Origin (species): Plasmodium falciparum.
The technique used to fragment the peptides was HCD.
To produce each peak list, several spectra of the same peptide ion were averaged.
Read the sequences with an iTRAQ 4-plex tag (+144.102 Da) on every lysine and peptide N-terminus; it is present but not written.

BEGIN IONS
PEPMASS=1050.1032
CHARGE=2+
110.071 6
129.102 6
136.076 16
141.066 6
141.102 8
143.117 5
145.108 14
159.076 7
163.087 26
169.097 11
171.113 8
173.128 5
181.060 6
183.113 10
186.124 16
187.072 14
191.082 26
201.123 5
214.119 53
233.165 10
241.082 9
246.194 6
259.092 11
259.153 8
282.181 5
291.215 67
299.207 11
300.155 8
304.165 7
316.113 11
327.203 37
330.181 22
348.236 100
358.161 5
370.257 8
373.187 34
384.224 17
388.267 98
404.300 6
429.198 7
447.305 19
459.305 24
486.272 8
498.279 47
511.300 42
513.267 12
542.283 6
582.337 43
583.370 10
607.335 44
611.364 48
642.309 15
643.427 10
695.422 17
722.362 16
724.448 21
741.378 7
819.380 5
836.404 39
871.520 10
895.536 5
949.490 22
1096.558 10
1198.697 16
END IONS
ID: NAPAIIFIDELDAIAPK, 0.99
Modified residues: only the fixed ones
Share of listed intensity explained: 32%
Residues whose order the peaks leave open: A2-A4, I8-D12, A13-I14
Explained peaks:
145.108	cleaved tag
259.153	b1
282.181	PAI internal
291.215	y1
300.155	LDA internal
358.161	IDE internal
370.257	y2-H2O
388.267	y2
429.198	ELDA internal
459.305	y3
498.279	b4
583.370	a5
611.364	b5
643.427	y5
724.448	b6
871.520	b7